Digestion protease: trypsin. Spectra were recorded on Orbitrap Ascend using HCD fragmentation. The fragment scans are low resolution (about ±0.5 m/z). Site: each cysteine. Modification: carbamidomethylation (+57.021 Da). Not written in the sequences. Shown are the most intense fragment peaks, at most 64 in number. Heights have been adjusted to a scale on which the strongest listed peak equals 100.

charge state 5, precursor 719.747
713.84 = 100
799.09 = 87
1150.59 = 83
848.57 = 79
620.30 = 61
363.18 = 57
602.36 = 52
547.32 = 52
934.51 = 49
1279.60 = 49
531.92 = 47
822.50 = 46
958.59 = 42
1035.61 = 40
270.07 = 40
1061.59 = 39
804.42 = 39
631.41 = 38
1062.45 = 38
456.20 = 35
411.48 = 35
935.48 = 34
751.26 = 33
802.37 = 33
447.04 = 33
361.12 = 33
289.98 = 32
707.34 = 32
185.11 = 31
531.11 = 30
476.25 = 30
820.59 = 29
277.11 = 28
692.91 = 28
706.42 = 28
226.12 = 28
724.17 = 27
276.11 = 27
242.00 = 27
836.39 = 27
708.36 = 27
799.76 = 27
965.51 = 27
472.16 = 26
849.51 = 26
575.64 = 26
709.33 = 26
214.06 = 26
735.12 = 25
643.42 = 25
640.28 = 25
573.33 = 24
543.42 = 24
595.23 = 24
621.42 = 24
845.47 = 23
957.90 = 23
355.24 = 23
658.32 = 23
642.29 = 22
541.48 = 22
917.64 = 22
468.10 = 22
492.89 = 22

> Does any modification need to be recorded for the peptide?
Yes, the peptide has a heavy SILAC label on K32.

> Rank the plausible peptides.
{"FQSSAVMALQEACEAYLVGLFEDTNLCAIHAK[Label:13C(6)15N(2)]": "99%"}

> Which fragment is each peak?
y2 = 226.12, b2 = 276.11, y3 or b3 = 363.18, y4 = 476.25, y5 = 547.32, b6 = 620.30, b6 isotope = 621.42, y11 2+ = 640.28, y17 3+ = 658.32, y6 = 707.34, y12 2+ = 713.84, b7 = 751.26, y14 2+ = 799.09, b8-H2O = 804.42, y7 = 820.59, b8 = 822.50, y15 2+ = 848.57, y8 = 934.51, y9 = 1035.61, y10 = 1150.59, y11 = 1279.60